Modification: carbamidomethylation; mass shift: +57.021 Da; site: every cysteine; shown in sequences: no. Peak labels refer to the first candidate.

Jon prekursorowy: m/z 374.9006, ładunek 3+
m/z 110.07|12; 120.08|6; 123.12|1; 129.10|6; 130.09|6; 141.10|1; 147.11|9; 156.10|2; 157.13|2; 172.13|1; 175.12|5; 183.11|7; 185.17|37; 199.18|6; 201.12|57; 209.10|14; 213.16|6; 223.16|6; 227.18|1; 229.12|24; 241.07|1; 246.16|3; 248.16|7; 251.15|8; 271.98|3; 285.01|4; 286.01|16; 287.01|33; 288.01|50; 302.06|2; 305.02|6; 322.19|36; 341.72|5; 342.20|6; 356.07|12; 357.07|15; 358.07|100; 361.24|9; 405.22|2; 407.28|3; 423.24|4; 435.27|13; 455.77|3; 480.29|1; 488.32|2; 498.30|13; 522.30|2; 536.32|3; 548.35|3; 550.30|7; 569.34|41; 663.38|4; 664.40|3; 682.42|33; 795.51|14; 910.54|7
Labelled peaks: 147.11 -> y_1 +K | 248.16 -> y_2 +T | 361.24 -> y_3 +I | 498.30 -> y_4 +H | 569.34 -> y_5 +A | 682.42 -> y_6 +I | 341.72 -> y_6^2+ | 795.51 -> y_7 +L | 910.54 -> y_8 +D | 455.77 -> y_8^2+ | 213.16 -> b_2 +VL | 129.10 -> y_1-H2O | 130.09 -> y_1-NH3 | 480.29 -> y_4-H2O | 185.17 -> a_2 | 322.19 -> int(IAH) | 342.20 -> int(LDL) | 423.24 -> int(AHIT) | 435.27 -> int(LIAH) | 110.07 -> H immonium
Likeliest peptide: VLDLIAHITK (very strong, 99%)
Mods: none
Formula: C52H91N13O14
Monoisotopic mass: 1121.6808 Da
Share of listed intensity explained: 39%
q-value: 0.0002
Source protein: Glyceraldehyde-3-phosphate dehydrogenase (Tb10.6k15.3850, Q38AR9)
Protein's organism: Trypanosoma brucei
Neutral mass: 1121.680 Da

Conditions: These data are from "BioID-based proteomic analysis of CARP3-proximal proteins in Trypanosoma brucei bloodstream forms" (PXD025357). This sample is of Trypanosoma brucei origin. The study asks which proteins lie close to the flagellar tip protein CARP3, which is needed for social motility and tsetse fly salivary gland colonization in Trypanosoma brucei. Recorded for this sample: material: cells; time: bloodstream form. The digest was prepared with trypsin. The experiment used Q Exactive as its mass spectrometer. Note that fragments of known charge are reported as if singly charged.